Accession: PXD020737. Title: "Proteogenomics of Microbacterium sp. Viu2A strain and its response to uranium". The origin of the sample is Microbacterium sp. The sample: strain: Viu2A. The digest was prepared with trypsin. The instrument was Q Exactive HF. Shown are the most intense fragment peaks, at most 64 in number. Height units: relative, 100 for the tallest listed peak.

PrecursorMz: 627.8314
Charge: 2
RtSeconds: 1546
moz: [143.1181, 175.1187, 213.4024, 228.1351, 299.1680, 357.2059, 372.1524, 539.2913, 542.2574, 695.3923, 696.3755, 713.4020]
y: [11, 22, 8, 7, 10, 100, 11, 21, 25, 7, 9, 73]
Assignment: GLGAGADPEVGRR - 0.90
Calculated monoisotopic mass: 1253.6476 Da; Intensity explained: 94%; Bonds covered: 4 of 12; Precursor neutral mass: 1253.648 Da
Assignments:
* 357.21 = y6²⁺
* 713.40 = y6
* 542.26 = b7
* 175.12 = y1
* 539.29 = int PEVGR
* 143.12 = a2
* 299.17 = b4
* 696.38 = y6-NH3
* 228.14 = b3
* 695.39 = y6-H2O